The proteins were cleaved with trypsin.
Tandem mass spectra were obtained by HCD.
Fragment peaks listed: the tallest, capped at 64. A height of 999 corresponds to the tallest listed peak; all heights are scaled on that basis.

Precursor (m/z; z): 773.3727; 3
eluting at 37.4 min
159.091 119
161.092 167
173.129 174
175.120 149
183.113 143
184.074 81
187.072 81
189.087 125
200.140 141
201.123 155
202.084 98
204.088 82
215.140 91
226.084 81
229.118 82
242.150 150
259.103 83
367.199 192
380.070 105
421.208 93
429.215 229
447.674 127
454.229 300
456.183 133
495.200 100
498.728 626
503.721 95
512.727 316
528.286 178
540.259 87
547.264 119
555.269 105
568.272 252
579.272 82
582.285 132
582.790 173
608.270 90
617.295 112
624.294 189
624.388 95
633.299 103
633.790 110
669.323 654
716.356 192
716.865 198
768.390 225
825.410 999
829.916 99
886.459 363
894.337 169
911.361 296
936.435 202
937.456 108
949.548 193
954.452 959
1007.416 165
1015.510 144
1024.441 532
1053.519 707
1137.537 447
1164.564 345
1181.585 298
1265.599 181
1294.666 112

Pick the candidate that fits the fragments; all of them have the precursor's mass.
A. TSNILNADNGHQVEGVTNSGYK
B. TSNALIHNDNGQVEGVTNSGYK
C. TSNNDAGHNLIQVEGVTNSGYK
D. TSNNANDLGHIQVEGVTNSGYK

C, namely TSNNDAGHNLIQVEGVTNSGYK. b and y ions matched in the spectrum: 13 for A, 13 for B, 19 for C and 17 for D.

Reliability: 99%
Fragment matches: a2 = 161.092, internal VT-CO = 173.129, internal VT-H2O = 183.113, internal SN-H2O = 184.074, internal DA = 187.072, b2 = 189.087, internal VT = 201.123, internal SN = 202.084, internal VE = 229.118, internal IQ = 242.150, internal NSG = 259.103, y3 = 367.199, b9-NH3^2+ = 447.674, y4 = 454.229, b9^2+ = 456.183, b10-H2O^2+ = 503.721, b10^2+ = 512.727, y5 = 568.272, y11-H2O^2+ = 582.285, y11-NH3^2+ = 582.790, b12-H2O^2+ = 624.294, b12^2+ = 633.299, y6 = 669.323, y7 = 768.390, y8 = 825.410, y15^2+ = 829.916, b9-NH3 = 894.337, b9 = 911.361, y9-H2O = 936.435, y9 = 954.452, b10-NH3 = 1007.416, b10 = 1024.441, y10 = 1053.519, b11 = 1137.537, y11-NH3 = 1164.564, y11 = 1181.585, b12 = 1265.599, y12 = 1294.666